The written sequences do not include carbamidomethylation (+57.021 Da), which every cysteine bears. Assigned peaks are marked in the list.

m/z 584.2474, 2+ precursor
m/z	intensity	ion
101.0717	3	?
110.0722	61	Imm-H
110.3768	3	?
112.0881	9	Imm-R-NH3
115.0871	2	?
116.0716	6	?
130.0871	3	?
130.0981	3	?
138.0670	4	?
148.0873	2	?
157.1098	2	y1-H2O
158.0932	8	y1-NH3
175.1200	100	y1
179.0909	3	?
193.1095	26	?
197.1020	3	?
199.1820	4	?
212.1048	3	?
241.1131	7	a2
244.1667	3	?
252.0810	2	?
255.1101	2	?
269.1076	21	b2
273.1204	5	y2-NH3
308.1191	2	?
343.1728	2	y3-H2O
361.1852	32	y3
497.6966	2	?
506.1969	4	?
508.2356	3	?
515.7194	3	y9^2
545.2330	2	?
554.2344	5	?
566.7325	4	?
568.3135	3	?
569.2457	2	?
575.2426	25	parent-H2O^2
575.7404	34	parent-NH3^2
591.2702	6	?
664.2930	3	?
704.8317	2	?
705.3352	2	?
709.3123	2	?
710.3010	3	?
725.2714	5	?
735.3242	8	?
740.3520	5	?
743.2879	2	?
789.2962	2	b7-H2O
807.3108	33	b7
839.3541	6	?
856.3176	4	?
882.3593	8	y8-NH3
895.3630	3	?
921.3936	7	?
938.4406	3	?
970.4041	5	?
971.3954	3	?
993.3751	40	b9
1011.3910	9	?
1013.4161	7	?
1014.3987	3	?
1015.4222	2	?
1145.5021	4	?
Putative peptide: HMSLNSDADR + a sodium ion in place of a proton (+21.982 Da) (site open) (very low, 35%); or something else (moderate, 65%)
Neutral mass: 1166.480 Da

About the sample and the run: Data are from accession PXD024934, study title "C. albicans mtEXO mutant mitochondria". Source species: Candida albicans. The study examines how loss of the main mitochondrial RNA-degrading complex (mtEXO) changes the mitochondrial proteome of Candida albicans. Proteins from mitochondria isolated from mutant and control strains were compared by LC-MS/MS. Proteolytic enzyme: trypsin. Data were collected with HCD fragmentation on LTQ Orbitrap Elite.